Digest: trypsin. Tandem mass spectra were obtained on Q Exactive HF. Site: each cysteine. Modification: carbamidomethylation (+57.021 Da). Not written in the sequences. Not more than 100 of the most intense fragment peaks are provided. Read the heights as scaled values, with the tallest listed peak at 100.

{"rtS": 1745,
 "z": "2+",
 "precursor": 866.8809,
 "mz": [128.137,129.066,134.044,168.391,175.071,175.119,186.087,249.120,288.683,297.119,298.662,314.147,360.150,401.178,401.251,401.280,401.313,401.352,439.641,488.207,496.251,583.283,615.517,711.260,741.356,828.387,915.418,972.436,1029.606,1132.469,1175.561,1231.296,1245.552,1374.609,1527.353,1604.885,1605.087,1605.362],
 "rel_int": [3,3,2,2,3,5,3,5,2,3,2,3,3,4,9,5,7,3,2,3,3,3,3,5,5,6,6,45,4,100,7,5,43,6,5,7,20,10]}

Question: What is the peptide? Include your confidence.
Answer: SSGQQICGSSGTSSSFR
Match confidence: 0.99

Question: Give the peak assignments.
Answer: 175.119 (y1), 496.251 (y4), 583.283 (y5), 741.356 (y7), 828.387 (y8), 915.418 (y9), 972.436 (y10), 1132.469 (y11), 1245.552 (y12), 175.071 (b2), 360.150 (b4), 488.207 (b5), 186.087 (int(GQ)), 314.147 (int(GQQ)), 401.178 (int(SGQQ))

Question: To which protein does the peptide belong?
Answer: Putative 4.1 G protein (A0A3Q0KDW0), residues 400 to 416.

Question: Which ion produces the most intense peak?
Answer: m/z 1132.469 corresponds to y11, i.e. the last 11 residues (CGSSGTSSSFR), charge 1+.

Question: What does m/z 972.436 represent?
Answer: For m/z 972.436, the assignment is y10: the last 10 residues (GSSGTSSSFR), charge 1+.